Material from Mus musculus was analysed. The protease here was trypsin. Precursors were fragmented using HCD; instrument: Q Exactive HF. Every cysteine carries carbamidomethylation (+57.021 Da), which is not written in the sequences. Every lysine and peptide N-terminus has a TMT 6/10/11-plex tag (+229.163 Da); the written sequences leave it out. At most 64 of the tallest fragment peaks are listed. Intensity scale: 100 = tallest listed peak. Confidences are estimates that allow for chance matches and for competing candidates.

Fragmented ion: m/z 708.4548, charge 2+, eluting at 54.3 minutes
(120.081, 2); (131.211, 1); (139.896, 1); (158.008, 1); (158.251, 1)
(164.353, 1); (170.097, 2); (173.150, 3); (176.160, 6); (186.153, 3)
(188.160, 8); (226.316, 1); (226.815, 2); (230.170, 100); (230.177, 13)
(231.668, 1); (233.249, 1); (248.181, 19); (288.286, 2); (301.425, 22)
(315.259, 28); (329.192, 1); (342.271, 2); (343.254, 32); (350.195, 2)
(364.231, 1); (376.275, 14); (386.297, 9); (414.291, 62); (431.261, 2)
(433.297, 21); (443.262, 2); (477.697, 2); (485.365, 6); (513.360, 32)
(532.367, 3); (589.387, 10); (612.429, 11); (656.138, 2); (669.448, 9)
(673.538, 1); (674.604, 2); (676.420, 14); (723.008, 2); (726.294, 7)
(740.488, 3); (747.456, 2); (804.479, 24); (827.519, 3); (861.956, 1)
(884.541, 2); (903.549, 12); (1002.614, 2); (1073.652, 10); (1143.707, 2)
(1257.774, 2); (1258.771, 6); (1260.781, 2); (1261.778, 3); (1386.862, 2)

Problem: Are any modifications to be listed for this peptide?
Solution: The answer is no.

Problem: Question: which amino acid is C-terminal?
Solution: K, lysine.

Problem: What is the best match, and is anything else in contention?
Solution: IAVVGASGVGK
Assignment confidence: secure

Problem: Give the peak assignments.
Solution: {"y1": 376.275, "y2": 433.297, "y3": 532.367, "y4": 589.387, "y5": 676.420, "y6": 747.456, "y7": 804.479, "y8": 903.549, "y9": 1002.614, "y10": 1073.652, "b1": 343.254, "b2": 414.291, "b3": 513.360, "b4": 612.429, "b5": 669.448, "b6": 740.488, "b7": 827.519, "b8": 884.541, "a1": 315.259, "a2": 386.297, "a3": 485.365, "cleaved tag": 230.170}